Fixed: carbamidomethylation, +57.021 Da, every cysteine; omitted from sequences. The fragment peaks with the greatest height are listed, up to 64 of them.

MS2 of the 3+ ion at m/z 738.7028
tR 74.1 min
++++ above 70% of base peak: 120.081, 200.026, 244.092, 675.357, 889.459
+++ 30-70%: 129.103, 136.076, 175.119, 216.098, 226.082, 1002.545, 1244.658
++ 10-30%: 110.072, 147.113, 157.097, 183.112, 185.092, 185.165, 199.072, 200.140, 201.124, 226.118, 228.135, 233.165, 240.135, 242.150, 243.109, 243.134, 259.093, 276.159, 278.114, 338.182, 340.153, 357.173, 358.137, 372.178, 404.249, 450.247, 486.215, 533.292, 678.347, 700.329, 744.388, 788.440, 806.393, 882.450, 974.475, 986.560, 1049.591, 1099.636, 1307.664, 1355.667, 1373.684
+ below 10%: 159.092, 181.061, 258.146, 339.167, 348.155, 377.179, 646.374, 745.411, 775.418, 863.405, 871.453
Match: NENIEEIQNQINELEKEK
Confidence: confident
Modifications: none
Calculated mass: 2213.0812 Da
Matched intensity: 38%
Bonds covered: 11 of 17
From protein: ATP synthase subunit b (102654955, A0A7M7GTP4)
Protein's organism: Apis mellifera
Neutral mass: 2213.087 Da
Annotation:
147.113  y(1)
276.159  y(2)
404.249  y(3)
533.292  y(4)
646.374  y(5)
775.418  y(6)
889.459  y(7)
1002.545  y(8)
1244.658  y(10)
244.092  b(2)
358.137  b(3)
129.103  y(1)-H2O
258.146  y(2)-H2O
871.453  y(7)-H2O
1355.667  y(11)-NH3
678.347  y(11)-NH3²⁺
226.082  b(2)-H2O
216.098  a(2)
339.167  int(ENI-H2O)
357.173  int(ENI)
372.178  int(IEE)
486.215  int(ENIE)

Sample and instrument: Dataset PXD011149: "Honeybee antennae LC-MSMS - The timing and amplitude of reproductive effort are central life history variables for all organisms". The sample comes from Apis mellifera. Proteins were digested with trypsin. Instrument of acquisition: Q Exactive.